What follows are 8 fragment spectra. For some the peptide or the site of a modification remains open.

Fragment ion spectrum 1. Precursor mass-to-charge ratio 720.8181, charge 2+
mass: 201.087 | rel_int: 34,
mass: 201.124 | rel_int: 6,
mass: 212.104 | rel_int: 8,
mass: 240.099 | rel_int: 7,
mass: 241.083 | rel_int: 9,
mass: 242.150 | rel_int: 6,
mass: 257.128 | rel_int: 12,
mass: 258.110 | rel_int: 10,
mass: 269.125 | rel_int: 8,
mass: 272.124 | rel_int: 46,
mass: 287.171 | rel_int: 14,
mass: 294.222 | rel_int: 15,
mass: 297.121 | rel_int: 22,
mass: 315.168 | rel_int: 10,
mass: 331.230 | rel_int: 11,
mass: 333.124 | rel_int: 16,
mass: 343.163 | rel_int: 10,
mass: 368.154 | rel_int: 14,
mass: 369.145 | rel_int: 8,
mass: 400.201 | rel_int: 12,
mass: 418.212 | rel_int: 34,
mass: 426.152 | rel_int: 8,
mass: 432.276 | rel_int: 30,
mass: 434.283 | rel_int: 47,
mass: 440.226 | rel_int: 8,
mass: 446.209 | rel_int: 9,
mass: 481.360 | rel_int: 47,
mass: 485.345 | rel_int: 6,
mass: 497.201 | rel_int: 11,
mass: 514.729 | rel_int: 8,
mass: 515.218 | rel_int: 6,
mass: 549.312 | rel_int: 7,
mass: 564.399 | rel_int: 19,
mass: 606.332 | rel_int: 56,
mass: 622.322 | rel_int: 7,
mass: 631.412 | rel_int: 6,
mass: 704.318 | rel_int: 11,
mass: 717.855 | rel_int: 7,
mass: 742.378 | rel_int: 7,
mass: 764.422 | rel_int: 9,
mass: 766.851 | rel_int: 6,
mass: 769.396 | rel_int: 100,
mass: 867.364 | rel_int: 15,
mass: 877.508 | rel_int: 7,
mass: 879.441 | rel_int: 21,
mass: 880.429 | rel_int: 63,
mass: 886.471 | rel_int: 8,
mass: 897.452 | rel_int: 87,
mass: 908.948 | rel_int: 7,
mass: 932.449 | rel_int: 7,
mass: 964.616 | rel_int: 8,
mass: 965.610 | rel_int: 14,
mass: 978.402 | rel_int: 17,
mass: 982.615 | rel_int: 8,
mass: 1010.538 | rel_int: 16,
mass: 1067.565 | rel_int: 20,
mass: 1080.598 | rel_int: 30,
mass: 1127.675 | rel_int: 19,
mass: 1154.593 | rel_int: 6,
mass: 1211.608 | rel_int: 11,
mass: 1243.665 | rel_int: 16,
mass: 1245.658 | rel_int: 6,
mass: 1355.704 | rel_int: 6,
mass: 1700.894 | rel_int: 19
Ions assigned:
294.222	y2
704.318	y6
867.364	y7
333.124	b4
446.209	b5
434.283	y4-H3PO4
549.312	y5-H3PO4
606.332	y6-H3PO4
769.396	y7-H3PO4
897.452	y8-H3PO4
978.402	y8-NH3
1010.538	y9-H3PO4
1067.565	y10-H3PO4
1154.593	y11-H3PO4
1211.608	y12-H3PO4
418.212	a5
315.168	internal GSGI
Call: MGSGIQYGDAS(+79.97)LR(+6.02) 0.99
PTMs: phosphorylation on S11 and a heavy SILAC label on R13
Protein's organism: Homo sapiens
Neutral mass: 1439.622 Da

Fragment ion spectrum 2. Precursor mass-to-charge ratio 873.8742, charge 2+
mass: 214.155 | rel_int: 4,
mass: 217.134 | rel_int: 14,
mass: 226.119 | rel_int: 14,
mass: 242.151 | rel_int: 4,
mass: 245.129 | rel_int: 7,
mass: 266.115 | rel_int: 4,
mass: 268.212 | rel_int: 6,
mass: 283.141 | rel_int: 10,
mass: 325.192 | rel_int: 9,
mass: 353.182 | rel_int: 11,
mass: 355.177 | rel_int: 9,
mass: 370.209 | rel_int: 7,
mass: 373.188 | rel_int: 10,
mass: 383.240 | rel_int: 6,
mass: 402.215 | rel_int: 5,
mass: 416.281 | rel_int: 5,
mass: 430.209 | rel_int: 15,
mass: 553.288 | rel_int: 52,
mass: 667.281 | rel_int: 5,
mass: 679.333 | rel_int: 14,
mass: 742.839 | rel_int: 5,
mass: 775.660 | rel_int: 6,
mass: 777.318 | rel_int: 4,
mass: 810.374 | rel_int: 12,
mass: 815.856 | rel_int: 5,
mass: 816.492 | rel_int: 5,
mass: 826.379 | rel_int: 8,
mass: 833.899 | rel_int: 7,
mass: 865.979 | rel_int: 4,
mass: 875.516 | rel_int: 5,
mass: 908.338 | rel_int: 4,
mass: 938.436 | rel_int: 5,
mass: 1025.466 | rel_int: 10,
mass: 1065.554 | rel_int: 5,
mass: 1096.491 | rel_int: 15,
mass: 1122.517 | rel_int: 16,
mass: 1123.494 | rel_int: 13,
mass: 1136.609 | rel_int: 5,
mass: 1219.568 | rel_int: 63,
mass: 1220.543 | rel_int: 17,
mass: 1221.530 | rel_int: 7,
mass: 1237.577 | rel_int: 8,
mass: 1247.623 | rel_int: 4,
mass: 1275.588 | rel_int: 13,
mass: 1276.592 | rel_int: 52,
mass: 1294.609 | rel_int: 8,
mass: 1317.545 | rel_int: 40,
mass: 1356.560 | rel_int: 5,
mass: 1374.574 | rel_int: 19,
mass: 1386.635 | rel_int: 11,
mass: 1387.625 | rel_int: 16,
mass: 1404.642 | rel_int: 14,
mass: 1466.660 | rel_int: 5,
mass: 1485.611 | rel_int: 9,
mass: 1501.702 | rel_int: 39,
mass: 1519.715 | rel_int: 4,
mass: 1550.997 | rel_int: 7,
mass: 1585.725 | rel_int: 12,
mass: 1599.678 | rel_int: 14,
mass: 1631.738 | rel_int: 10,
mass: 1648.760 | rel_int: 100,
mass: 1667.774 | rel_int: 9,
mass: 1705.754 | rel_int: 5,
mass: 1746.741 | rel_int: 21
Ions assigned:
325.192	y3
553.288	y5
1317.545	y12
1374.574	y13
1599.678	y15
245.129	b2
373.188	b3
430.209	b4
679.333	y7-H3PO4
810.374	y8-H3PO4
938.436	y9-H3PO4
1025.466	y10-H3PO4
1122.517	y11-H3PO4
1219.568	y12-H3PO4
1276.592	y13-H3PO4
1356.560	y13-H2O
1404.642	y14-H3PO4
1485.611	y14-NH3
1501.702	y15-H3PO4
355.177	b3-H2O
1096.491	b11-H3PO4
217.134	a2
402.215	a4
1746.741	parent
226.119	internal PQ
283.141	internal PQG
Call: FPQGPPSQMGS(+79.97)PMGSR(+6.02) 0.99
PTMs: phosphorylation on S11 and a heavy SILAC label on R16
Protein's organism: Homo sapiens
Neutral mass: 1745.734 Da

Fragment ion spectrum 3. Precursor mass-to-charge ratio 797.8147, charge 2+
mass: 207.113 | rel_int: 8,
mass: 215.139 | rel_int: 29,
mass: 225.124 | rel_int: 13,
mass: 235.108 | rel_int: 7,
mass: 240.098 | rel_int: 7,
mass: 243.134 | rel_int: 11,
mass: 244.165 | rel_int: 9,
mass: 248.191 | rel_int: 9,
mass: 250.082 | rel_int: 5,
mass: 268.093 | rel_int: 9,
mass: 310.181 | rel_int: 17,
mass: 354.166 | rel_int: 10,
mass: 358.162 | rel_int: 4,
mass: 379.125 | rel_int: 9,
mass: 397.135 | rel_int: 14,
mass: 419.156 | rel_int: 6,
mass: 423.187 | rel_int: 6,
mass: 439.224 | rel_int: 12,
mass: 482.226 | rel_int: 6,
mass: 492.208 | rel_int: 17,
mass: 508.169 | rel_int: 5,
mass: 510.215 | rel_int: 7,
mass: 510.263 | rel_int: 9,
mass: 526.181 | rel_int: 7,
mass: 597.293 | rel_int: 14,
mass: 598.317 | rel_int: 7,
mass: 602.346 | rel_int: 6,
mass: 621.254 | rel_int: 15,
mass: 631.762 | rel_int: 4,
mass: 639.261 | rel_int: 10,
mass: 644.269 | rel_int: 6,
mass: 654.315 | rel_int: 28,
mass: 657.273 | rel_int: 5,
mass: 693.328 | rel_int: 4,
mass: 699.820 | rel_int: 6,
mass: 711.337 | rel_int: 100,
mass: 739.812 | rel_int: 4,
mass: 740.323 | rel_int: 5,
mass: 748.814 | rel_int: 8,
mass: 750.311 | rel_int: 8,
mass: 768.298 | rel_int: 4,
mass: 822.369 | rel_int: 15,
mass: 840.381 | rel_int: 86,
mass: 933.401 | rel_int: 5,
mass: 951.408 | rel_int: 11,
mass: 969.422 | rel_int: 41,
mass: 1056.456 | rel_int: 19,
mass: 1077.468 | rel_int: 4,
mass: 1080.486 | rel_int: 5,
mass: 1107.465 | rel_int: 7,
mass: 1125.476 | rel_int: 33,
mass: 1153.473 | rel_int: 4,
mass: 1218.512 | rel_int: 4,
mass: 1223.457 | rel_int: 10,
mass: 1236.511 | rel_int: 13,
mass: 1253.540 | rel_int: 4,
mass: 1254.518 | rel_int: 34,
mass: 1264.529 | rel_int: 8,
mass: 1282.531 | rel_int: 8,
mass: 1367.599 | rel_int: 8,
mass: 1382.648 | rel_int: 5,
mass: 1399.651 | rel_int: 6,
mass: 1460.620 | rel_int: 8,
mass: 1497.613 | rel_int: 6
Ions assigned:
310.181	y2
439.224	y3
510.263	y4
597.293	y5
654.315	y6
711.337	y7
840.381	y8
969.422	y9
1056.456	y10
1223.457	y11
243.134	b2
693.328	y7-H2O
822.369	y8-H2O
951.408	y9-H2O
1125.476	y11-H3PO4
1254.518	y12-H3PO4
1367.599	y13-H3PO4
225.124	b2-H2O
354.166	b3-H2O
657.273	b6-H3PO4
215.139	a2
Call: ELES(+79.97)SEEGGSAEER(+6.02) 0.98
PTMs: phosphorylation on S4 and a heavy SILAC label on R14
Protein's organism: Homo sapiens
Neutral mass: 1593.615 Da

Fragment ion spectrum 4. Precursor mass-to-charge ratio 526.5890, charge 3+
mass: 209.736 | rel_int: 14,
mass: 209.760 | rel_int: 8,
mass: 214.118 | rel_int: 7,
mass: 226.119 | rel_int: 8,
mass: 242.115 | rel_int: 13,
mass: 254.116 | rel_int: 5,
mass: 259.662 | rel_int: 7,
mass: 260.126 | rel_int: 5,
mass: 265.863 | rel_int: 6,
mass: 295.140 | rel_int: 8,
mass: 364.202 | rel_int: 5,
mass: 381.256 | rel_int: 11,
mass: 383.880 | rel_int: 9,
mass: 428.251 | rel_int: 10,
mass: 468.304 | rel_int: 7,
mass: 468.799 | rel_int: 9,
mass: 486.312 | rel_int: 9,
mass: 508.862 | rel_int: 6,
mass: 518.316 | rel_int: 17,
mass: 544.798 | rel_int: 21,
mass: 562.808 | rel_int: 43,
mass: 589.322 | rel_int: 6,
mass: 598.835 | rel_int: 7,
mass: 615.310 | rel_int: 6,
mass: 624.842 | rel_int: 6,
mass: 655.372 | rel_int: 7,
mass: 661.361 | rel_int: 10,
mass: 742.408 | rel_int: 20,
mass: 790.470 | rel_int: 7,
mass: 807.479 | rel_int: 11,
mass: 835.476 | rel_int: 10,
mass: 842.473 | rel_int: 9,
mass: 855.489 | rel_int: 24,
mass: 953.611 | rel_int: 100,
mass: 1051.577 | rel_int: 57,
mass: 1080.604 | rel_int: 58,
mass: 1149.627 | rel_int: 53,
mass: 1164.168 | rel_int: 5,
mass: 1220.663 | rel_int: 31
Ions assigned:
381.256	y3
518.316	y4
259.662	y4^2
655.372	y5
742.408	y6
855.489	y7
428.251	y7^2
1080.604	y9
260.126	b3
1149.627	y10-H3PO4
1220.663	y11-H3PO4
661.361	y12-H3PO4^2
242.115	b3-H2O
226.119	internal PQ
Call: SATAS(+79.97)PQLSHHSLR(+6.02) 0.95
PTMs: phosphorylation on S5 and a heavy SILAC label on R14
Protein's organism: Homo sapiens
Neutral mass: 1576.745 Da

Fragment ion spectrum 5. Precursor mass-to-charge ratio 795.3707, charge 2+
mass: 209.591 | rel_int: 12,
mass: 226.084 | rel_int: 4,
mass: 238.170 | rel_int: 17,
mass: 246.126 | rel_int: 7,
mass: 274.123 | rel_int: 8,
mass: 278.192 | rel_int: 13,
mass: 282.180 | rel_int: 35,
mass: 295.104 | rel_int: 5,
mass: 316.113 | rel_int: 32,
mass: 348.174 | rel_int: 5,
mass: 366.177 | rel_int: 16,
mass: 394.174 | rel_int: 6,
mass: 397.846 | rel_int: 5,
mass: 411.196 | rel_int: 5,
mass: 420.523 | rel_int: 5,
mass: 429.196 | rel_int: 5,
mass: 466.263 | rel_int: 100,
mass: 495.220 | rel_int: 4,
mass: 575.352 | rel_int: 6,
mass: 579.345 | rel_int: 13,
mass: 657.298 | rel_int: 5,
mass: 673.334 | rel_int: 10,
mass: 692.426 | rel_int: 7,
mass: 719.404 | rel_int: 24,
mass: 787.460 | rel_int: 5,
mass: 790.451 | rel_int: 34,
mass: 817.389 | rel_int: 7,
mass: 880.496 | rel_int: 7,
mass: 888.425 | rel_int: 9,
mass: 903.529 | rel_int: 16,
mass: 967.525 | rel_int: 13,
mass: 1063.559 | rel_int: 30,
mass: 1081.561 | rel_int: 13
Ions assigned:
238.170	y2
466.263	y4
579.345	y5
692.426	y6
880.496	y8
967.525	y9
1081.561	y10
1063.559	y10-H2O
226.084	b2-NH3
411.196	b4-H3PO4
Call: QNS(+79.97)VNSGMLLPMSK(+4.03) 0.99
PTMs: phosphorylation on S3 and a SILAC label on K14
Protein's organism: Homo sapiens
Neutral mass: 1588.727 Da

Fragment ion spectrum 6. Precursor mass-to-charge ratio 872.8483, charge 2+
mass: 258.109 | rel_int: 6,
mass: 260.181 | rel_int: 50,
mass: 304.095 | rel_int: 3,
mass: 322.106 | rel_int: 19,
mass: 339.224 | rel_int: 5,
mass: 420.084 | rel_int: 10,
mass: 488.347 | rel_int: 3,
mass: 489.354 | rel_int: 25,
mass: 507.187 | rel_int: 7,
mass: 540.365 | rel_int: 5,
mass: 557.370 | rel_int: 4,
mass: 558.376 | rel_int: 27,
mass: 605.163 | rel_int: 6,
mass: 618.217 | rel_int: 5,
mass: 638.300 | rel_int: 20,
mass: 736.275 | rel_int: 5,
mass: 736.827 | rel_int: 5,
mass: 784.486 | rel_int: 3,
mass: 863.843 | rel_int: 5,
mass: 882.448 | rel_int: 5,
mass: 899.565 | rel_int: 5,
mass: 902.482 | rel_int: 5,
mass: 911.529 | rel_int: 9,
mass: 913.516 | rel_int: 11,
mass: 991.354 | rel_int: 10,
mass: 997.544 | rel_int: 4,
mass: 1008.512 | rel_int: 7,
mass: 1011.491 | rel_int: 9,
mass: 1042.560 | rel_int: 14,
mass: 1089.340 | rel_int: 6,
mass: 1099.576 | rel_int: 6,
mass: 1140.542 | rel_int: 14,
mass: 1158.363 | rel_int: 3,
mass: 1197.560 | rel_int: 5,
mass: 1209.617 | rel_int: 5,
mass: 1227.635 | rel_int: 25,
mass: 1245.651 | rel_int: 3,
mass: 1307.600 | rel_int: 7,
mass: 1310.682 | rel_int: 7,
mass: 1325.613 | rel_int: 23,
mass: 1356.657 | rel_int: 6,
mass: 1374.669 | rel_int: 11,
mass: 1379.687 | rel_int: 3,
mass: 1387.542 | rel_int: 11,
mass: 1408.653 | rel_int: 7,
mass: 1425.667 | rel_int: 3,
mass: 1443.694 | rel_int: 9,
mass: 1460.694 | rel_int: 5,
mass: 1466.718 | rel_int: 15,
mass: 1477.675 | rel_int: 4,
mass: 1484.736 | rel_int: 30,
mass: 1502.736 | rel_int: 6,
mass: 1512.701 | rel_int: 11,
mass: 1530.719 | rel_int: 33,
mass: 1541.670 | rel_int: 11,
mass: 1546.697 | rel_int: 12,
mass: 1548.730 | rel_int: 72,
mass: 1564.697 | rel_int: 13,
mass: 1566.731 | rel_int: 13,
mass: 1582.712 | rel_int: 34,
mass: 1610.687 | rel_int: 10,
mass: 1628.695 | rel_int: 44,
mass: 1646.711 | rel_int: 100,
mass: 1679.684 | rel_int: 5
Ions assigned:
420.084	y3
605.163	y5
1089.340	y9
260.181	b2
489.354	b4
882.448	b7
1011.491	b8
1140.542	b9
1197.560	b10
1325.613	b11
736.827	b12^2
322.106	y3-H3PO4
507.187	y5-H3PO4
1158.363	y10-H3PO4
1387.542	y12-H3PO4
339.224	b3-H2O
558.376	b5-H3PO4
913.516	b8-H3PO4
1042.560	b9-H3PO4
1099.576	b10-H3PO4
1227.635	b11-H3PO4
1307.600	b11-H2O
1374.669	b12-H3PO4
1408.653	b12-CH4SO
1541.670	b13-H2O
863.843	parent-H2O^2
Call: R(+6.02)PPK(+4.03)S(+79.97)PEEEGQM(+15.99)SS(+79.97) 0.90; R(+6.02)PPK(+4.03)S(+79.97)PEEEGQM(+15.99)S(+79.97)S 0.10
PTMs: a heavy SILAC label on R1, a SILAC label on K4, phosphorylation on S5, oxidation on M12 and phosphorylation on S14
Protein's organism: Homo sapiens
Neutral mass: 1743.682 Da

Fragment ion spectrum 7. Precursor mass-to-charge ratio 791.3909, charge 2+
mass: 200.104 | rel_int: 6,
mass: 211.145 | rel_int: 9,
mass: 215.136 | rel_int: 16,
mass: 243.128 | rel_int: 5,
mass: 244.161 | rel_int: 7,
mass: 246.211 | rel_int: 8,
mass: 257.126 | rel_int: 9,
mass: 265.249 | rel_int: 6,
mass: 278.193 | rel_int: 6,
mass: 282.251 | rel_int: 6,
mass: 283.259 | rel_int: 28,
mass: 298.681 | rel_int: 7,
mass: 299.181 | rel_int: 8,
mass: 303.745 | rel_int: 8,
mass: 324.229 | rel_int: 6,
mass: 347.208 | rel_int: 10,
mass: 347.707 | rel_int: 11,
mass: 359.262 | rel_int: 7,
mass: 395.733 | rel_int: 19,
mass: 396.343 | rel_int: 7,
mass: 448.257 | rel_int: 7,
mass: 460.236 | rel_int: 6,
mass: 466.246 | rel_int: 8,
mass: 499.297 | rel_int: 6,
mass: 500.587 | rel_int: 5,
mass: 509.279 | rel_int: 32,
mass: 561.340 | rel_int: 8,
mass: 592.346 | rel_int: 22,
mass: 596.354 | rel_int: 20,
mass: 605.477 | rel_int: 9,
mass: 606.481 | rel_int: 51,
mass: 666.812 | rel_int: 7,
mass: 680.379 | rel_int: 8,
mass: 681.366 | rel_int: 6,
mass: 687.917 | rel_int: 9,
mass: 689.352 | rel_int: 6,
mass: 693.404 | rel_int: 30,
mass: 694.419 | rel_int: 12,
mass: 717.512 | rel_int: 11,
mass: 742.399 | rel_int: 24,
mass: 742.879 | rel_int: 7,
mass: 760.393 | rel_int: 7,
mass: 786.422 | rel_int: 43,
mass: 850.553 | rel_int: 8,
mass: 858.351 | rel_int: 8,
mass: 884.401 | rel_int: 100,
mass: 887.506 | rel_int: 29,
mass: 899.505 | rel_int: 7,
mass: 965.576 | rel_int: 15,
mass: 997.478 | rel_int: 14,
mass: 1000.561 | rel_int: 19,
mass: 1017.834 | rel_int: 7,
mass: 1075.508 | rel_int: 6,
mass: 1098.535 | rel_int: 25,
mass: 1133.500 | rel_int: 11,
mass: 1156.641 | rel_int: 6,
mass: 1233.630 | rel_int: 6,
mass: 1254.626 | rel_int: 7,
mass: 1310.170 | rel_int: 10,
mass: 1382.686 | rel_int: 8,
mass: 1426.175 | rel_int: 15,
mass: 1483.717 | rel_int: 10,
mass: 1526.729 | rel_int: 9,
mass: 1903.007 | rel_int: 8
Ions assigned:
509.279	y5
884.401	y8
997.478	y9
1098.535	y10
1254.626	y12
1382.686	y14
200.104	b2
257.126	b3
786.422	y8-H3PO4
899.505	y9-H3PO4
1000.561	y10-H3PO4
1156.641	y12-H3PO4
466.246	b6-H2O
680.379	b8-H2O
681.366	b8-NH3
742.399	parent-H3PO4^2
Call: AQGAGVTLPPT(+79.97)PSGSR(+6.02) 0.90
PTMs: phosphorylation on T11 and a heavy SILAC label on R16
Protein's organism: Homo sapiens
Neutral mass: 1580.767 Da

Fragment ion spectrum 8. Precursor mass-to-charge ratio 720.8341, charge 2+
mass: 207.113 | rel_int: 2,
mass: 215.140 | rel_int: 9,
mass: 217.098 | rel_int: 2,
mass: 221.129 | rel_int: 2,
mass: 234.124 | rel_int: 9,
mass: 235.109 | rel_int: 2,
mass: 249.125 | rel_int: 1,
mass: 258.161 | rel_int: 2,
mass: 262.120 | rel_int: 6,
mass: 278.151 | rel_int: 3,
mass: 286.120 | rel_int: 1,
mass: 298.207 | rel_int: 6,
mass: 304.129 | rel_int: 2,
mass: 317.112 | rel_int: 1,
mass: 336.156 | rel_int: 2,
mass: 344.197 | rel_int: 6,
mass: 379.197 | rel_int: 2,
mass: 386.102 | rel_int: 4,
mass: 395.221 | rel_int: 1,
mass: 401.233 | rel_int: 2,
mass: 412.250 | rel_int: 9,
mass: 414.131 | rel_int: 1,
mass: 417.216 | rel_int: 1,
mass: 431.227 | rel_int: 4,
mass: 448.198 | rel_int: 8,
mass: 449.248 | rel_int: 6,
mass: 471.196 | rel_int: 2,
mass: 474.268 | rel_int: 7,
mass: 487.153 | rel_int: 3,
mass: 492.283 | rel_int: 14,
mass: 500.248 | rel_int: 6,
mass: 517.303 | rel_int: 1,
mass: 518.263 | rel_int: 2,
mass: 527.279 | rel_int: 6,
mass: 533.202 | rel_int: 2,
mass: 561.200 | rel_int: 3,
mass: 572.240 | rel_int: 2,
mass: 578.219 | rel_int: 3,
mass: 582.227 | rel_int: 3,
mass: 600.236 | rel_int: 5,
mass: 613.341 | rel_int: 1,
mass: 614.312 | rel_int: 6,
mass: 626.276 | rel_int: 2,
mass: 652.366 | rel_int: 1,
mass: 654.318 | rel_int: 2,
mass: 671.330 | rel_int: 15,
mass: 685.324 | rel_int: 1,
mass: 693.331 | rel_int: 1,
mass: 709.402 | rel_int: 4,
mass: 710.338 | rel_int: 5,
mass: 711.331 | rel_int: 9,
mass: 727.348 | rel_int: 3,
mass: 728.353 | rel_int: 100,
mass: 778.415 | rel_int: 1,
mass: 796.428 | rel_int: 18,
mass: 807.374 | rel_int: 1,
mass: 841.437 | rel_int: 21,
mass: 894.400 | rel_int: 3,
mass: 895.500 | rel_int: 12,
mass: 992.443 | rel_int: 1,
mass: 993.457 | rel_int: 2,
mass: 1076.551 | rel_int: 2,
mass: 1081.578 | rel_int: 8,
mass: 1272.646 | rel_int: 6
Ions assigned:
807.374	y7
894.400	y8
993.457	y9
262.120	b2
448.198	b3
533.202	y4-NH3
652.366	y6-H3PO4
709.402	y7-H3PO4
796.428	y8-H3PO4
895.500	y9-H3PO4
1081.578	y10-H3PO4
234.124	a2
Call: NFWVSGLSS(+79.97)TTR(+6.02) 0.30; NFWVSGLS(+79.97)STTR(+6.02) 0.20; NFWVSGLSST(+79.97)TR(+6.02) 0.20; NFWVSGLSSTT(+79.97)R(+6.02) 0.15
Protein's organism: Homo sapiens
Neutral mass: 1439.654 Da

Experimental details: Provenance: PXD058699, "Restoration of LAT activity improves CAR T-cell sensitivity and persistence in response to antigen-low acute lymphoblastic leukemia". The biological source of the sample is Homo sapiens. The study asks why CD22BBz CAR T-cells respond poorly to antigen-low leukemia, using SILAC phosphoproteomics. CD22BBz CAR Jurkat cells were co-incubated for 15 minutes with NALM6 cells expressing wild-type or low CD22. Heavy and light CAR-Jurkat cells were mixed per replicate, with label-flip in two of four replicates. Digestion enzyme: trypsin. The mass spectrometer was Q Exactive HF-X. The peak lists were processed by MaxQuant, which moves fragments of known charge to their 1+ m/z.